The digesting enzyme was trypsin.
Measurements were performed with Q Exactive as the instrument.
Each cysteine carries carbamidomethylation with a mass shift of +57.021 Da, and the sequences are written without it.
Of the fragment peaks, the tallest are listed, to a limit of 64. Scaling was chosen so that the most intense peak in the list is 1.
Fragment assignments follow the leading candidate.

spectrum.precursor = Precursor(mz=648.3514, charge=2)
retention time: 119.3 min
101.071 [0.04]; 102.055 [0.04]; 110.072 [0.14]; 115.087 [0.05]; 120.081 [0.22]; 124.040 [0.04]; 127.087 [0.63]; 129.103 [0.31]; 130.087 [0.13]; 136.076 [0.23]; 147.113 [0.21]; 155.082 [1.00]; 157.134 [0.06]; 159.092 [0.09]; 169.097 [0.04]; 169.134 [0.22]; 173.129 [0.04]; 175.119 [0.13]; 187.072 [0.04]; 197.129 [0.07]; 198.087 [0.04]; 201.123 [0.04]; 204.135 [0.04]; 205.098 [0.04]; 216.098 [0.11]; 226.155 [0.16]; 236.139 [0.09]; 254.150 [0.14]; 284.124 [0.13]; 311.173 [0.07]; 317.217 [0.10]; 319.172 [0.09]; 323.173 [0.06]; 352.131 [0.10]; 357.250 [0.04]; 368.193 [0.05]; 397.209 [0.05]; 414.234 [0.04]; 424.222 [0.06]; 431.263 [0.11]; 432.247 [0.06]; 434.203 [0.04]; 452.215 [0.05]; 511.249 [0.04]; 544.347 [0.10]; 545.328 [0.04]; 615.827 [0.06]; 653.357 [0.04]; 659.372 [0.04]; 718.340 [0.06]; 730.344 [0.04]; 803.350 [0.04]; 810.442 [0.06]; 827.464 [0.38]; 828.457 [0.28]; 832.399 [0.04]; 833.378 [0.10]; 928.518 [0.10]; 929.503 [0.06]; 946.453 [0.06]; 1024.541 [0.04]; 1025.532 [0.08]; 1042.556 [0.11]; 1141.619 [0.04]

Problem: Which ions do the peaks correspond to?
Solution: 147.11 (y1), 317.22 (y3), 431.26 (y4), 544.35 (y5), 659.37 (y6), 827.46 (y8), 414.23 (y8++), 928.52 (y9), 1042.56 (y10), 1141.62 (y11), 155.08 (b2), 254.15 (b3), 368.19 (b4), 129.10 (y1-H2O), 130.09 (y1-NH3), 810.44 (y8-NH3), 1024.54 (y10-H2O), 1025.53 (y10-NH3), 236.14 (b3-H2O), 452.22 (b5-NH3), 127.09 (a2), 226.16 (a3), 169.10 (int(PA)), 169.13 (int(PV-CO)), 187.07 (int(AD)), 197.13 (int(PV)), 198.09 (int(NT-H2O)), 216.10 (int(NT)), 284.12 (int(PAD)), 311.17 (int(PVN)), 397.21 (int(PADL)), 511.25 (int(PADLN))

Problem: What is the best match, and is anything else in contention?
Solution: GPVNTPADLNGLK
Confidence in the match: confident, 99%
Lower-ranked matches: none close

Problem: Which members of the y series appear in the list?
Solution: y1, y3, y4, y5, y6, y8, y9, y10 and y11.

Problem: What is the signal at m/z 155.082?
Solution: That's b2 at m/z 155.082, in other words the first 2 residues (GP), charge 1+.